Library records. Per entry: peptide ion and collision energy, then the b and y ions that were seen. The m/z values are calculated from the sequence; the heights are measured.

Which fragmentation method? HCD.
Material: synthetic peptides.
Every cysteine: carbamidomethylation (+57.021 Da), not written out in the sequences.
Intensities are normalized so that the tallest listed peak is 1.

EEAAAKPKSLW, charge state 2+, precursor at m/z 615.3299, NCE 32
205.0972 0.52 (y1)
259.0925 0.44 (b2)
318.1812 0.15 (y2)
330.1296 0.27 (b3)
401.1667 0.14 (b4)
415.2502 0.03 (y7++)
450.7687 0.08 (y8++)
472.2038 0.09 (b5)
486.2873 0.26 (y9++)
513.2849 0.05 (b10++)
533.3082 0.08 (y4)
550.8086 0.09 (y10++)
630.3610 1.00 (y5)
758.4559 0.34 (y6)
825.4465 0.04 (b8)
829.4930 0.34 (y7)
900.5302 0.29 (y8)
912.4785 0.05 (b9)
971.5673 0.35 (y9)
1025.5626 0.09 (b10)

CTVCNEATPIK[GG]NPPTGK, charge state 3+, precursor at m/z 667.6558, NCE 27
147.1128 0.06 (y1)
204.1343 0.11 (y2)
262.0856 0.13 (b2)
361.1540 0.05 (b3)
402.2347 0.07 (y4)
484.7798 0.05 (y8++)
499.2875 0.50 (y5)
533.3062 1.00 (y9++)
583.8300 0.08 (y10++)
613.3304 0.26 (y6)
764.2702 0.15 (b6)
820.9067 0.15 (y14++)
835.3073 0.09 (b7)
855.4683 0.17 (y7)
870.4409 0.12 (y15++)
936.3550 0.10 (b8)
968.5524 0.09 (y8)
1065.6051 0.53 (y9)
1166.6528 0.09 (y10)

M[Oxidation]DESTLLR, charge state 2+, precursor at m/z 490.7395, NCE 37
175.1190 0.61 (y1)
263.0696 0.29 (b2)
288.2030 0.30 (y2)
392.1122 0.11 (b3)
401.2871 0.35 (y3)
502.3347 0.40 (y4)
589.3668 1.00 (y5)
718.4094 0.45 (y6)
833.4363 0.32 (y7)

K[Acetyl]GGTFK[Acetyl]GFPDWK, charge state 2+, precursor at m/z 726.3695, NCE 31
147.1128 0.14 (y1)
228.1343 0.27 (b2)
285.1557 0.26 (b3)
333.1921 0.68 (y2)
386.2034 0.11 (b4)
448.2191 0.09 (y3)
533.2719 0.11 (b5)
533.7715 0.01 (y8++)
545.2719 1.00 (y4)
692.3402 0.12 (y5)
703.3774 0.05 (b6)
749.3617 0.54 (y6)
760.3988 0.04 (b7)
907.4672 0.11 (b8)
919.4672 0.33 (y7)
1066.5356 0.22 (y8)
1119.5470 0.06 (b10)
1167.5834 0.10 (y9)
1224.6047 0.19 (y10)
1281.6262 0.26 (y11)

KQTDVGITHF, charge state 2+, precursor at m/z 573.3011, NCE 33
166.0863 0.16 (y1)
257.1608 0.16 (b2)
303.1452 1.00 (y2)
358.2085 0.05 (b3)
404.1928 0.68 (y3)
422.2322 0.06 (b8++)
473.2354 0.18 (b4)
490.7616 0.16 (b9++)
517.2769 0.07 (y4)
572.3038 0.10 (b5)
574.2984 0.40 (y5)
629.3253 0.10 (b6)
673.3668 0.29 (y6)
742.4094 0.23 (b7)
788.3937 0.21 (y7)
843.4570 0.43 (b8)
889.4414 0.71 (y8)
1017.5000 0.27 (y9)

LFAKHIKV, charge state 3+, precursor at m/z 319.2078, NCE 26
118.0863 0.17 (y1)
246.1812 0.46 (y2)
248.6657 0.09 (y4++)
261.1598 0.05 (b2)
312.7132 0.14 (y5++)
348.2318 0.56 (y6++)
359.2653 0.16 (y3)
421.7660 1.00 (y7++)
460.2918 0.04 (b4)
496.3242 0.49 (y4)
597.3508 0.46 (b5)
624.4191 0.36 (y5)
695.4563 0.27 (y6)

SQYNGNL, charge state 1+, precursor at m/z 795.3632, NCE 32
216.0979 1.00 (b2)
246.1448 0.06 (y2)
303.1663 0.05 (y3)
379.1612 0.20 (b3)
417.2092 0.06 (y4)
493.2041 0.06 (b4)
550.2256 0.12 (b5)
580.2725 0.09 (y5)
664.2686 0.04 (b6)

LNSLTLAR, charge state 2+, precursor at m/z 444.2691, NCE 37
175.1190 0.48 (y1)
228.1343 0.28 (b2)
246.1561 0.14 (y2)
315.1663 0.12 (b3)
359.2401 0.21 (y3)
460.2878 0.90 (y4)
573.3719 0.30 (y5)
642.3821 0.09 (b6)
660.4039 1.00 (y6)
774.4468 0.56 (y7)

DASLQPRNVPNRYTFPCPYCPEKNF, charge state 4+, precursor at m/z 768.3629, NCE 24
166.0863 0.09 (y1)
187.0713 0.12 (b2)
274.1034 0.05 (b3)
280.1292 0.05 (y2)
317.6634 0.09 (y5++)
397.6787 0.05 (y6++)
408.2242 0.05 (y3)
491.2592 0.05 (b9++)
515.2460 0.07 (b5)
527.7368 0.28 (y8++)
538.2778 0.02 (b14+++)
587.3007 0.02 (b15+++)
634.3195 0.44 (y5)
656.2784 0.09 (y10++)
672.9951 0.07 (b17+++)
705.3461 0.02 (b18+++)
794.3502 0.28 (y6)
806.9131 0.09 (b14++)
852.7352 0.14 (y20+++)
880.4474 0.88 (b15++)
895.4214 0.07 (y21+++)
933.1161 0.09 (y22+++)
957.4135 0.07 (y7)
962.1268 0.44 (y23+++)
969.1218 0.14 (b24+++)
1008.9891 1.00 (b17++)
1045.4666 0.07 (y16++)
1054.4662 0.33 (y8)
1139.0471 0.21 (b19++)
1219.0624 0.12 (b20++)

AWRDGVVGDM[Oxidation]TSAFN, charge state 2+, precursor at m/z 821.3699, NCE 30
133.0608 0.54 (y1)
258.1237 0.08 (b2)
280.1292 0.99 (y2)
351.1663 0.07 (y3)
414.2248 0.19 (b3)
438.1983 0.04 (y4)
478.7329 0.09 (b9++)
529.2518 0.14 (b4)
539.2460 0.08 (y5)
552.2505 0.19 (b10++)
586.2732 0.06 (b5)
602.7744 0.12 (b11++)
646.2904 0.11 (b12++)
681.8090 0.06 (b13++)
685.3416 0.59 (b6)
784.4100 1.00 (b7)
841.4315 0.13 (b8)
956.4584 0.39 (b9)
1103.4939 0.19 (b10)
1204.5415 0.16 (b11)
1291.5736 0.19 (b12)
1362.6107 0.60 (b13)
1509.6791 0.04 (b14)

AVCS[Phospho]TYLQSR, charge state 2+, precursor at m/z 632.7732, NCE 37
171.1128 0.44 (b2)
175.1190 0.34 (y1)
262.1510 0.48 (y2)
331.1435 0.10 (b3)
333.6821 0.03 (y5++)
390.2096 0.80 (y3)
503.2936 1.00 (y4)
666.3569 0.94 (y5)
767.4046 0.49 (y6)
934.4030 0.06 (y7)

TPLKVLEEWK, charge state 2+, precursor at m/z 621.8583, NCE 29
147.1128 0.60 (y1)
199.1077 0.36 (b2)
312.1918 0.33 (b3)
333.1921 0.88 (y2)
391.2445 0.04 (b7++)
440.2867 0.21 (b4)
462.2347 0.20 (y3)
466.2660 0.18 (y7++)
522.8080 0.28 (y8++)
539.3552 0.17 (b5)
571.3344 1.00 (y9++)
591.2773 0.22 (y4)
652.4392 0.12 (b6)
704.3614 0.51 (y5)
781.4818 0.20 (b7)
803.4298 0.95 (y6)
910.5244 0.52 (b8)
931.5247 0.70 (y7)
1044.6088 0.41 (y8)
1096.6038 0.24 (b9)
1141.6616 0.05 (y9)

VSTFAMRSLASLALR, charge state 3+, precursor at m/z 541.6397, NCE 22
187.1077 0.22 (b2)
288.2030 0.02 (y2)
315.7003 0.01 (y6++)
359.2401 0.09 (y3)
440.7209 0.01 (b8++)
472.3242 0.04 (y4)
493.8089 0.01 (y9++)
497.2629 0.05 (b9++)
532.7815 0.06 (b10++)
559.3562 0.27 (y5)
576.2975 0.02 (b11++)
594.8477 0.45 (y11++)
630.3933 0.24 (y6)
668.3819 0.58 (y12++)
718.9058 1.00 (y13++)
762.4218 0.71 (y14++)
880.4346 0.01 (b8)
993.5186 0.02 (b9)